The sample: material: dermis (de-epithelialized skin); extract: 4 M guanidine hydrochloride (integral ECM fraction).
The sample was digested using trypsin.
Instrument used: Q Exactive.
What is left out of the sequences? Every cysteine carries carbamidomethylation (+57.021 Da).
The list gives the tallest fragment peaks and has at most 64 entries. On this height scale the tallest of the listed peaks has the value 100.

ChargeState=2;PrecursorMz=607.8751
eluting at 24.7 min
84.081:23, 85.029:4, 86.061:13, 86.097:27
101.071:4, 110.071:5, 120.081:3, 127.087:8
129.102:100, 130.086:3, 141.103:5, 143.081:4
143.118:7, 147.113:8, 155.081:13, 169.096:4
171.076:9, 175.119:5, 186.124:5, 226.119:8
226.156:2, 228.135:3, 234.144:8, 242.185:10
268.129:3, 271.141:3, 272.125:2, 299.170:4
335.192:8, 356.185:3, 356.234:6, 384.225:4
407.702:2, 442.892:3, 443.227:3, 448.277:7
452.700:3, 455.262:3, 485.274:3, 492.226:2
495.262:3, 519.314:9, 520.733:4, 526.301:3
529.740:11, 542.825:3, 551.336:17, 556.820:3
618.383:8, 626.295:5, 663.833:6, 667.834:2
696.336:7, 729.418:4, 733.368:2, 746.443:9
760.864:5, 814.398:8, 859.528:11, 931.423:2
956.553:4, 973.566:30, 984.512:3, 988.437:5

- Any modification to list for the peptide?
  No, there is none to report.

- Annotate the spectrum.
  129.102 is y1-18, 973.566 is y9, 86.097 is Imm-L/I, 84.081 is Imm-K-17, 551.336 is y10(2+), 859.528 is y8, 242.185 is b2, 519.314 is y5, 746.443 is y7, 335.192 is y3, 618.383 is y6, 234.144 is y2, 147.113 is y1, 448.277 is y4, 101.071 is Imm-Q, 729.418 is y7-17, 299.170 is internal QVA, 542.825 is y10-17(2+), 455.262 is internal NLQV, 130.086 is y1-17

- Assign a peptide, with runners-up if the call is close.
  IKNLQVALTSK, probability 99%